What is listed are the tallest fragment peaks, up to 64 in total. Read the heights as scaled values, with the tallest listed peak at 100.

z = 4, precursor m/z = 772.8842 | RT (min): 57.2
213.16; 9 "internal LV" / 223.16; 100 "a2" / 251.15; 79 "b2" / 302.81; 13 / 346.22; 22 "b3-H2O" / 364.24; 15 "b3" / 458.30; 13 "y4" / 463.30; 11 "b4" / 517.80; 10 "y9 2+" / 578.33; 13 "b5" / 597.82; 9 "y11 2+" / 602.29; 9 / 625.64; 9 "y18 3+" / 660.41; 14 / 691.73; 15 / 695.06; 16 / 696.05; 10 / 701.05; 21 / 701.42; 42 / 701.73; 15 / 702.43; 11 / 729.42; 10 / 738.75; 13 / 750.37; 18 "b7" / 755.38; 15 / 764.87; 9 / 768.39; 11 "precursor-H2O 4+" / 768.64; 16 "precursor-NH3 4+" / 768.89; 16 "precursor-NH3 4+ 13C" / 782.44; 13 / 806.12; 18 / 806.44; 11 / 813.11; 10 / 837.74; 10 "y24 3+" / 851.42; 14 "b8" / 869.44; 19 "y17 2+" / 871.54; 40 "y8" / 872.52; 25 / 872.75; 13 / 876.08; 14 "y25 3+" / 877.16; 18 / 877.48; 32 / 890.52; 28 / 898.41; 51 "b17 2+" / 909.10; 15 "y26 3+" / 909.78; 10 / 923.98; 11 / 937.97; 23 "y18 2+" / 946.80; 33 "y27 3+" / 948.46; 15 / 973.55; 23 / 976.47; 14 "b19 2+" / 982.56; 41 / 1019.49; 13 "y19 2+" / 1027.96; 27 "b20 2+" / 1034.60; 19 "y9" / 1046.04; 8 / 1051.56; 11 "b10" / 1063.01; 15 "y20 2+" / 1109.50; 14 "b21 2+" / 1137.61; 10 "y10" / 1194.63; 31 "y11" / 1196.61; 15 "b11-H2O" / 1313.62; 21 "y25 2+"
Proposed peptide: HILVDGDTLSYHGNSGEVGCYVASRPLTK, 99%
Mods: none; Precursor mass error: -0.2 ppm; Share of listed intensity explained: 61%; Bond coverage: 16 of 28; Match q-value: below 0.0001; From protein: SPRY domain containing 3 (Spryd3, E9Q9B3); Neutral mass: 3087.508 Da

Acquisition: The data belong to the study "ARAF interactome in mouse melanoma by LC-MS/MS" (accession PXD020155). Material from Mus musculus was analysed. Sample conditions: strain: NRAS-mutated mouse melanoma cells; material: cultured melanoma cells; medium: HAM F-12 with 10% fetal bovine serum; extract: anti-ARAF immunoprecipitation, on-bead tryptic digest. Protein digestion was performed with trypsin. The instrument in this experiment was Q Exactive HF-X; ions were fragmented by HCD.